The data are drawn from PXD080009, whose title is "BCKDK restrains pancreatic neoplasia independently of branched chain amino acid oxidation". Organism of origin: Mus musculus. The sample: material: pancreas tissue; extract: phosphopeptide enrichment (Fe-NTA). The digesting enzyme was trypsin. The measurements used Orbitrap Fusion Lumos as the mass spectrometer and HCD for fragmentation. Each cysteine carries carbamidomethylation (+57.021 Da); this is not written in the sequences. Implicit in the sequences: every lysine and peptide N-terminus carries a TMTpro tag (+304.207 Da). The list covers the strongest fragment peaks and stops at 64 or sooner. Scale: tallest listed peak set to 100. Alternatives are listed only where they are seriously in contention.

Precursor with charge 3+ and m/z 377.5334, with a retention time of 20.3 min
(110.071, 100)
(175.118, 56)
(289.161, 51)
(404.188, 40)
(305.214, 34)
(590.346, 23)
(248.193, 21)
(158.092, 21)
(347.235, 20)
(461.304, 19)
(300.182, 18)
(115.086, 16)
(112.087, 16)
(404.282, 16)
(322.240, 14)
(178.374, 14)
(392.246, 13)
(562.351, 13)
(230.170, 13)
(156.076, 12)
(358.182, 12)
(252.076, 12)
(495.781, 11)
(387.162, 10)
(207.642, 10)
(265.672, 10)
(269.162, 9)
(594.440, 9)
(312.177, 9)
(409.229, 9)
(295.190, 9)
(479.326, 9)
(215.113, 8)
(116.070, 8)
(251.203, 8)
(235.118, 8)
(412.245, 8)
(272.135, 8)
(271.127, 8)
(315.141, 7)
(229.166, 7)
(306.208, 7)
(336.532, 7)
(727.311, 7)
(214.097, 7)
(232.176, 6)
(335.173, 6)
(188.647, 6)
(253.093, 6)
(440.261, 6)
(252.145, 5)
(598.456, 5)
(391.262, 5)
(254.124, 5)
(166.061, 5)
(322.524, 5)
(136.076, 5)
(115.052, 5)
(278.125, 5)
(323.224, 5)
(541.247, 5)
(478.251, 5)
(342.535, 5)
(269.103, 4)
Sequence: VGEHN[Deamidated]GGR (prob. 99%)
Modified residues: deamidation on N5
Calculated mass: 1129.5801 Da
Share of listed intensity explained: 52%
Backbone bonds with an ion: 6 of 7
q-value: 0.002
Observed mass: 1129.578 Da
Order taken from the database: none
Interpreted peaks: 110.071 immonium H, 112.087 immonium R-NH3, 158.092 y1-NH3, 175.118 y1, 215.113 y2-NH3, 253.093 int HN[Deamidated], 271.127 y5^2, 272.135 y3-NH3, 289.161 y3, 305.214 whole tag, 387.162 y4-NH3, 404.188 y4, 404.282 b1, 461.304 b2, 541.247 y5, 562.351 a3, 590.346 b3, 727.311 y7